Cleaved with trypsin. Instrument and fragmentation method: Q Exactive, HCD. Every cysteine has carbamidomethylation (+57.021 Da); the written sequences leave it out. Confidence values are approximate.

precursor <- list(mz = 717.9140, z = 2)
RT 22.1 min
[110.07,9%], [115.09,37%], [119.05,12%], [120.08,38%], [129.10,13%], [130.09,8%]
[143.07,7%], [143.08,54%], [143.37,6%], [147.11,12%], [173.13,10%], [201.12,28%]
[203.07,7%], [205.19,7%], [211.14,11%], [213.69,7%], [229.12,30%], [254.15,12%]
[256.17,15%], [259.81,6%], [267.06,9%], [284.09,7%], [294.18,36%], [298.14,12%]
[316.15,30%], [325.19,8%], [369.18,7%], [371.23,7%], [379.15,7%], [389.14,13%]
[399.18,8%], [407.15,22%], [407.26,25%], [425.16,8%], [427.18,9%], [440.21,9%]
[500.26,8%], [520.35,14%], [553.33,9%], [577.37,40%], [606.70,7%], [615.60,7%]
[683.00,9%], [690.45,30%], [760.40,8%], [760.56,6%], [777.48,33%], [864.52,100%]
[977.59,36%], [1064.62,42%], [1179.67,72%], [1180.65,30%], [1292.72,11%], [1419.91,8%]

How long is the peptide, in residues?
Peptide length = 14 residues.

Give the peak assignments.
147.11 [y1] | 294.18 [y2] | 407.26 [y3] | 520.35 [y4] | 577.37 [y5] | 690.45 [y6] | 777.48 [y7] | 864.52 [y8] | 977.59 [y9] | 1064.62 [y10] | 1179.67 [y11] | 1292.72 [y12] | 143.08 [b2] | 256.17 [b3] | 129.10 [y1-H2O] | 130.09 [y1-NH3] | 440.21 [b5-H2O] | 115.09 [a2] | 173.13 [int(SL-CO)] | 201.12 [int(SL)] | 203.07 [int(DS)] | 229.12 [int(LD)] | 298.14 [int(LDS-H2O)] | 316.15 [int(LDS)] | 371.23 [int(SIGL)] | 120.08 [F immonium]

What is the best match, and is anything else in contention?
AALDSLSSIGLIFK (99%)

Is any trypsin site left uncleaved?
No.

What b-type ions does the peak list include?
b2 and b3.

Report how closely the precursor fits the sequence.
Error in ppm: +0.3 (calculated m/z 717.9138).

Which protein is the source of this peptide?
RapGAP/RanGAP domain-containing protein (DDB_G0284825, Q54P30, Dictyostelium discoideum), residues 901 to 914.